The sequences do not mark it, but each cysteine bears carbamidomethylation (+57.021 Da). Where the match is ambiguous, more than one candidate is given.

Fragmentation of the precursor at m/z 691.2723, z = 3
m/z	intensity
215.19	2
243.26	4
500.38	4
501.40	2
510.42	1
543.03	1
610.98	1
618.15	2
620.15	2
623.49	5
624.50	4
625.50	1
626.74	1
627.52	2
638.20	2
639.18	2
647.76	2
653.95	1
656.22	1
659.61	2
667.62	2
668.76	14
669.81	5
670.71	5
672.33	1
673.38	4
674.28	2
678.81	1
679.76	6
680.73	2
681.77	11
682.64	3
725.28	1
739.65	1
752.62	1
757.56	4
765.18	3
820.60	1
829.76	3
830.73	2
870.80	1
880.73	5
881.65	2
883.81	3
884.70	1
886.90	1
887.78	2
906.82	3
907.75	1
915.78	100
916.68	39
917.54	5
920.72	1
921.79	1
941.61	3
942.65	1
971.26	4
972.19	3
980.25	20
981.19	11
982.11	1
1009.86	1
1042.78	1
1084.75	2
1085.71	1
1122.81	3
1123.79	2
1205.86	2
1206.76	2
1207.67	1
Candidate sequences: unidentified
Precursor neutral mass: 2070.795 Da

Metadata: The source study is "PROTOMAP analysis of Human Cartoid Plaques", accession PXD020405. The biological material was derived from Homo sapiens. Recorded for this sample: material: carotid atherosclerotic plaque tissue; clinical group: carotid atherosclerosis; method: SDS-PAGE in-gel tryptic digest, label-free LC-MS/MS; fraction: gel band 3. The digest was prepared with trypsin. Fragmentation by CID. Expect fragment mass errors of up to 0.5 m/z.